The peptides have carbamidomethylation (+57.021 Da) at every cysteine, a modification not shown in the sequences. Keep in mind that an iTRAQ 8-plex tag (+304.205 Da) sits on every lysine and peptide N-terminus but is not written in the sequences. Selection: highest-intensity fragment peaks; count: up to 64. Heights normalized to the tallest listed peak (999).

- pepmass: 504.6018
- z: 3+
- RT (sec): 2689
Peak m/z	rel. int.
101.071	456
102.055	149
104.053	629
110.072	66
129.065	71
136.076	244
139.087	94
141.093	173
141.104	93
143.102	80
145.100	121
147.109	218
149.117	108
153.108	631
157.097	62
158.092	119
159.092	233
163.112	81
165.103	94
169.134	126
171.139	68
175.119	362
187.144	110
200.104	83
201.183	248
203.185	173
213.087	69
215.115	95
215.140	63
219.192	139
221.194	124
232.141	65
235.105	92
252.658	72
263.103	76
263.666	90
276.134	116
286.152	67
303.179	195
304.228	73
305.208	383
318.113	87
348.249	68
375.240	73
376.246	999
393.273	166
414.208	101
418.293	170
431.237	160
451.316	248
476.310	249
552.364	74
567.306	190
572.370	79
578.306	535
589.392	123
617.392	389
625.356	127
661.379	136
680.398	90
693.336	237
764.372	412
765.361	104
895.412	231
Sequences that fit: {"AQLMADFQAGR": "very high"}
Modifications: only the fixed ones
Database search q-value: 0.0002
Order not shown by the fragments: Q2-L3
Peak assignments:
175.119 y_1
232.141 y_2
303.179 y_3
431.237 y_4
578.306 y_5
693.336 y_6
764.372 y_7
895.412 y_8
376.246 b_1
617.392 b_3
158.092 y_1-NH3
215.115 y_2-NH3
286.152 y_3-NH3
414.208 y_4-NH3
476.310 a_2
589.392 a_3
129.065 int AG
200.104 int QA
263.103 int DF
276.134 int FQ
318.113 int MAD
101.071 imm Q
104.053 imm M

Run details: Derived from Capra hircus. The sample: strain: Anhui white goat; material: ovary; itraq mix: prepubertal and pubertal ovaries. Protease: trypsin. The instrument in this experiment was Q Exactive HF.